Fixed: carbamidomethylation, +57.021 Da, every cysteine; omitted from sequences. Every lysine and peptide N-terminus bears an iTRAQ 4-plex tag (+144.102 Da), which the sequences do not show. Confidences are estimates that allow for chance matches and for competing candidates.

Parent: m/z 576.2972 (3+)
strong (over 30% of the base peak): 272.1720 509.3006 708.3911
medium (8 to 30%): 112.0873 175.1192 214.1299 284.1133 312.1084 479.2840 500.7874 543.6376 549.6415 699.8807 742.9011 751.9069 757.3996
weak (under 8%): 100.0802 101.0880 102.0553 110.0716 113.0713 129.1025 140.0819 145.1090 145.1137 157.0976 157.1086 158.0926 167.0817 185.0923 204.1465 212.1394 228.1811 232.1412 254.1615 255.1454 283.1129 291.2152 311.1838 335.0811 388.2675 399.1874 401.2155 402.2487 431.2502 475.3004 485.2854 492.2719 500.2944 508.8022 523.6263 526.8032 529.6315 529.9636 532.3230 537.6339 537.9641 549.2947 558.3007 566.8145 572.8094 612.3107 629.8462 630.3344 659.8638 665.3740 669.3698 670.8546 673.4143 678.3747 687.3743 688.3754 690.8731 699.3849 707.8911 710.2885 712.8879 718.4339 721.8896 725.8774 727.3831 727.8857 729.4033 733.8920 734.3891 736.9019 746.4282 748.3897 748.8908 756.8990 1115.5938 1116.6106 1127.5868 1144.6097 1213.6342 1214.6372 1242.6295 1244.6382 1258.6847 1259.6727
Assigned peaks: 175.1192 y(1), 272.1720 y(2), 401.2155 y(3), 673.4143 y(4), 509.3006 y(7)^2+, 566.8145 y(8)^2+, 659.8638 y(10)^2+, 708.3911 y(11)^2+, 312.1084 b(1), 710.2885 b(5), 157.1086 y(1)-H2O, 158.0926 y(1)-NH3, 254.1615 y(2)-H2O, 255.1454 y(2)-NH3, 500.2944 y(7)-H2O^2+, 500.7874 y(7)-NH3^2+, 1115.5938 y(8)-NH3, 558.3007 y(8)-NH3^2+, 699.3849 y(11)-H2O^2+, 699.8807 y(11)-NH3^2+, 311.1838 b(2)-H3PO4, 612.3107 b(5)-H3PO4, 284.1133 a(1), 543.6376 prec-H3PO4^3+, 157.0976 int. PS-CO, 167.0817 int. PS-H2O, 185.0923 int. PS, 399.1874 int. PSVD, 402.2487 int. KE, 102.0553 imm. E, 112.0873 imm. R-NH3, 145.1090 tag ion
Assignment: S(ph)PSVDSTRKEPR
Assignment confidence: 0.99
Also possible: none
Mods: phosphorylation on S1
Precursor error: +2.5 ppm
Matched intensity: 58%
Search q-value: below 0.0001
Protein: Splicing regulator ARVCF (Arvcf, P98203)
Protein's organism: Mus musculus
Residues the ladder does not order: S3-V4, S6-R8

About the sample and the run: The sample was sourced from Mus musculus. Sample conditions: material: primary astrocytes; extract: singly phosphorylated peptides; fraction: 2. Digestion: trypsin. The mass spectrometer used for acquisition was Q Exactive.